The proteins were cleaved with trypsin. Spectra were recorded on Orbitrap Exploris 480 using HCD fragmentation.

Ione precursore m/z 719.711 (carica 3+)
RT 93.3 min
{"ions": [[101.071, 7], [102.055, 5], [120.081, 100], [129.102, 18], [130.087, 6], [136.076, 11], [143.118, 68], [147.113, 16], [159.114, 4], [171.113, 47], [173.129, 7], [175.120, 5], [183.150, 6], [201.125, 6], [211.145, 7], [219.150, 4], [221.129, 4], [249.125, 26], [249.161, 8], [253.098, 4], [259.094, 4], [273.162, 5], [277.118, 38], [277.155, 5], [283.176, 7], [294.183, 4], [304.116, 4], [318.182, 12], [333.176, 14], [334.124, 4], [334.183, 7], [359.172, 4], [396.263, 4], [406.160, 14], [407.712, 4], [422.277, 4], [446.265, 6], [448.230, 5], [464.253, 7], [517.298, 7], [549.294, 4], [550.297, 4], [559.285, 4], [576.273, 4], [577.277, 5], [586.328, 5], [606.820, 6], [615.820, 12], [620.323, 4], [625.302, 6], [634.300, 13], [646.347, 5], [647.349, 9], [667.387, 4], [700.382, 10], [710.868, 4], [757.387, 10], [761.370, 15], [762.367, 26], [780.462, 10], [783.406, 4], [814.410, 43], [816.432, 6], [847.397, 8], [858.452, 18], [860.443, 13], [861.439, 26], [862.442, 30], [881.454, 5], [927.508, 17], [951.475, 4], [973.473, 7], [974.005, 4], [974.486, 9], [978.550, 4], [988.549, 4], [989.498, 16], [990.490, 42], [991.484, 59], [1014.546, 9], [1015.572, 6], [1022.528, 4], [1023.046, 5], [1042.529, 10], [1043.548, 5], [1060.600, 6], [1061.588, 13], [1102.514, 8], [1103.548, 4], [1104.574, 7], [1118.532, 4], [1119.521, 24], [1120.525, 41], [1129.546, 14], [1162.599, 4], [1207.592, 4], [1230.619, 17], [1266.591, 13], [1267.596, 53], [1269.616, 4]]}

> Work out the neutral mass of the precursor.
2156.111 Da, from (m/z − 1.00728) × 3.

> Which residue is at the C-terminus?
Lysine [K].

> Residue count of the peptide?
A total of 20 residues.

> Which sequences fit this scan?
LPGKLEAAFTSDLGGYDKFK
Probability correct: 0.99

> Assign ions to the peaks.
102.06 → imm. E
120.08 → imm. F
129.10 → y1-H2O
130.09 → y1-NH3
136.08 → imm. Y
147.11 → y1
183.15 → a2
211.15 → b2
277.16 → y2-NH3
283.18 → PGK internal
294.18 → y2
304.12 → TSD internal
396.26 → b4
407.71 → y7(2+)
422.28 → y3
464.25 → y8(2+)
549.29 → b11-H2O(2+)
606.82 → b12-H2O(2+)
615.82 → b12(2+)
757.39 → y6
780.46 → b8
814.41 → y7
881.45 → y16(2+)
927.51 → y8
974.01 → y18(2+)
1022.53 → y19(2+)
1042.53 → y9
1129.55 → y10
1230.62 → b12
Probably mixed in: AVFEEVDEALGEK (2+, m/z 718.35): b2 171.11, b3 318.18, y3 333.18, y4 446.27, y5 517.30, b5 576.27, y6 646.35, y7 761.37, y8 860.44, y10 1118.53